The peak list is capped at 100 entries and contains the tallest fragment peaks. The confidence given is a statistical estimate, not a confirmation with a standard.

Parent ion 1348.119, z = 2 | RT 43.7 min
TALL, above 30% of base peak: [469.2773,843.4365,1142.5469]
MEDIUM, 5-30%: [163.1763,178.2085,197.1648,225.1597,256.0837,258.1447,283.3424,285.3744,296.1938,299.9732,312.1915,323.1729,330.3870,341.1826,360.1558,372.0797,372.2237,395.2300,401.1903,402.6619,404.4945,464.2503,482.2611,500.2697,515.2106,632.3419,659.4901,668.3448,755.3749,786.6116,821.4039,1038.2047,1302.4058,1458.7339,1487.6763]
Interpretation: [Delta:H(2)C(2)]-VVSTSWSYSWETNPSDPNYPPQK
Probability: 40%
Observed mass: 2694.223 Da
Identified fragments: 197.1648 [a2+] | 225.1597 [b2+] | 258.1447 [y2-NH3+] | 312.1915 [b3+] | 323.1729 [internal-PPQ] | 372.2237 [y3+] | 395.2300 [b4-H2O+] | 469.2773 [y4+] | 482.2611 [b5-H2O+] | 500.2697 [b5+] | 632.3419 [y5+] | 668.3448 [b6-H2O+] | 755.3749 [b7-H2O+] | 843.4365 [y7+] | 1142.5469 [y10+]

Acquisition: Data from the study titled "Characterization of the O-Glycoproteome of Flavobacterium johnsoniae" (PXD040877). The specimen is from Flavobacterium johnsoniae UW101. The study characterises the O-glycoproteome of the gliding Bacteroidota bacterium Flavobacterium johnsoniae, identifying glycosylation sites and the major glycan structure. Cells were fractionated into membrane (cell envelope), soluble and culture fluid fractions. Each fraction was separated by SDS-PAGE into 12 bands and analysed. Experimental condition: strain: UW101; extract: SDS-PAGE gel bands, trypsin digest. The sample was digested using trypsin. The instrument used was Orbitrap Fusion Lumos.